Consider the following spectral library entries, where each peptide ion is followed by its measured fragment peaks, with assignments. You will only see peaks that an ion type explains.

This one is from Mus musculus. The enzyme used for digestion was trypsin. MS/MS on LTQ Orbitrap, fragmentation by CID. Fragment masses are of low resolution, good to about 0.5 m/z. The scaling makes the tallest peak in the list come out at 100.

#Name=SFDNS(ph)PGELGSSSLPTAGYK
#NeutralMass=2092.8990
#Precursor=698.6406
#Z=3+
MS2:
318.68|13 <y6++>
586.36|6 <b11++>
590.72|7 <y12++>
629.64|12 <b12++>
636.26|100 <y6>
637.25|19 <y6 isotope>
655.06|15 <y13++>
666.16|33 <p-H3PO4+++>
680.82|44 <b14-H3PO4++>
684.02|7 <y14++>
720.62|49 <b14-H2O++>
729.86|27 <b14++>
749.46|12 <y7>
836.44|8 <y8>
843.94|5 <b18-H3PO4++>
914.20|13 <b8>
925.22|20 <b19-H3PO4++>
930.47|7 <y18++>
1010.60|5 <y10>
1027.24|8 <b9>
1084.29|5 <b10>
//
P(correct): 0.85
Competing matches: S(ph)FDNSPGELGSSSLPTAGYK 0.10

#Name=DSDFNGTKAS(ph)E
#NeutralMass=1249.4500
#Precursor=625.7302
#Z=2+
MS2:
288.10|3 <y3-H3PO4>
318.05|2 <b3>
386.03|3 <y3>
514.19|3 <y4>
559.19|3 <y10-H2O++>
568.40|26 <y10++>
576.70|100 <p-H3PO4++>
579.25|3 <b5>
580.25|1 <b5 isotope>
616.90|13 <p-H2O++>
672.29|5 <y6>
786.14|8 <y7>
787.15|2 <y7 isotope>
865.35|2 <b8>
866.24|1 <b8 isotope>
933.38|2 <y8>
936.35|4 <b9>
937.46|1 <b9 isotope>
1005.49|2 <b10-H3PO4>
//
P(correct): 0.99

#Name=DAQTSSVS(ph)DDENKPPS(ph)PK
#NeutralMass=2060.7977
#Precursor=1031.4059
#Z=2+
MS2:
587.29|3 <y5-H2O>
605.18|10 <y5>
733.22|3 <y6>
847.36|2 <y7>
874.53|3 <y15++>
924.67|11 <y17-H3PO4++>
964.73|7 <y17-H2O++>
973.51|32 <y17++>
982.37|100 <p-H3PO4++>
993.47|3 <y9-H3PO4>
1091.52|4 <y9>
1231.38|2 <b12-H3PO4>
1359.28|6 <b13-H3PO4>
1373.36|5 <y11>
1439.43|2 <b13-H2O>
1457.47|5 <b13>
1720.45|7 <b16-H3PO4>
1721.27|1 <b16-H3PO4 isotope>
//
P(correct): 0.90

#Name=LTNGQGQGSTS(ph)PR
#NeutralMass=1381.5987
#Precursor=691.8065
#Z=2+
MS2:
272.20|28 <y2>
439.20|16 <y3>
497.24|6 <b5-NH3>
514.27|21 <b5>
527.83|6 <y10++>
529.38|5 <y5-H3PO4>
540.12|7 <y4>
584.87|45 <y11++>
586.35|22 <y6-H3PO4>
587.31|6 <y6-H3PO4 isotope>
609.20|5 <y5-H2O>
627.26|12 <y5>
642.62|81 <p-H3PO4++>
681.40|5 <b7-H2O>
682.80|100 <p-H2O++>
699.29|9 <b7>
756.48|5 <b8>
869.23|51 <y8>
870.24|18 <y8 isotope>
927.45|7 <b10-NH3>
944.50|5 <b10>
1013.42|7 <b11-H3PO4>
//
P(correct): 0.99